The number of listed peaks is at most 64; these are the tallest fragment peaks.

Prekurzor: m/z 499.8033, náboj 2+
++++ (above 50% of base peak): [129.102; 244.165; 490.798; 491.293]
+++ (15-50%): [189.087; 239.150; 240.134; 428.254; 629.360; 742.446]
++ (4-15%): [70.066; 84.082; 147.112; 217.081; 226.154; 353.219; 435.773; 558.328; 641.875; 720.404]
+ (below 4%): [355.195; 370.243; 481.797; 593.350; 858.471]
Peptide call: QKIAGKEPK, probability 0.99
Mods: none
Chemical formula: C44H79N13O13
Precursor error: +0.0 ppm
Share of listed intensity explained: 86%
Bond coverage: 6 of 8
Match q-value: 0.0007
From protein: Tail-specific protease prc (prc, Q88M55)
Residues: 190-198
Organism: Pseudomonas putida
Precursor neutral mass: 997.592 Da
Peak assignments: 70.066 -> P immonium | 84.082 -> K-NH3 immonium | 129.102 -> y1-H2O | 147.112 -> y1 | 226.154 -> y2-H2O | 239.150 -> b2-H2O | 240.134 -> b2-NH3 | 244.165 -> y2 | 353.219 -> b3-NH3 | 355.195 -> y3-H2O | 370.243 -> b3 | 435.773 -> y8(2+) | 490.798 -> parent-H2O(2+) | 491.293 -> parent-NH3(2+) | 558.328 -> y5 | 629.360 -> y6 | 742.446 -> y7

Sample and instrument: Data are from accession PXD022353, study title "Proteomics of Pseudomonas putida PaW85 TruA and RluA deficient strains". This one is from Pseudomonas putida KT2440. enzyme=trypsin. Acquisition was done on LTQ Orbitrap XL.